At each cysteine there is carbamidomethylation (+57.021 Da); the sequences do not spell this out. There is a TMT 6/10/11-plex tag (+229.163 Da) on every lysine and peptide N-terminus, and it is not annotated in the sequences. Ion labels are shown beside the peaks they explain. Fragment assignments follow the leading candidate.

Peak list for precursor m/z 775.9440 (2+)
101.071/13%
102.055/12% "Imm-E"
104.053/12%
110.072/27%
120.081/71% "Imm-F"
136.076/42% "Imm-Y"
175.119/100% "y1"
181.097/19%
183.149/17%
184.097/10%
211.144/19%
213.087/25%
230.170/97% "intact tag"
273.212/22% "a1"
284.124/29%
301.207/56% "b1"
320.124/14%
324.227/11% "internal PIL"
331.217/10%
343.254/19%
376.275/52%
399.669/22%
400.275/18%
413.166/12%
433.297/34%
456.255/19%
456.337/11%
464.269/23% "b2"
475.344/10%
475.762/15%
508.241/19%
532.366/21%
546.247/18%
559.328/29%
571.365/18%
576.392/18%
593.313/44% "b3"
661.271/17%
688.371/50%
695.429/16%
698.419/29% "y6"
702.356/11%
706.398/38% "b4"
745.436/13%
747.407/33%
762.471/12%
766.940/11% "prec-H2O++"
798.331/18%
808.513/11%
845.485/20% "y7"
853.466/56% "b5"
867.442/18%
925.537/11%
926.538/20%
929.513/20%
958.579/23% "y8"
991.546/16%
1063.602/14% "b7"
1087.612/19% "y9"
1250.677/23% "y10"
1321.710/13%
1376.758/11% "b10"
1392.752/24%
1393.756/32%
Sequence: AYELFPILAER, very strong
Modified residues: only the fixed ones
Calculated monoisotopic mass: 1549.8707 Da
Precursor mass error: +1.8 ppm
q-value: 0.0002
Source protein: ABC transporter ATP-binding protein (DQK91_13005, A0A6P1ZEP0)
Protein positions: 117-127
Species: Oceanidesulfovibrio marinus
Neutral mass: 1549.873 Da
Residues whose order the peaks leave open: P6-I7, L8-E10

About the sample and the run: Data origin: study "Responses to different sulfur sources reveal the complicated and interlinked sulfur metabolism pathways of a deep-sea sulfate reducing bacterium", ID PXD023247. Sample source (organism): Oceanidesulfovibrio marinus. Sample conditions: run type: fraction series; strain: CS1; material: cells. Enzyme used for proteolysis: trypsin. Instrument: Q Exactive Plus; fragmentation: HCD.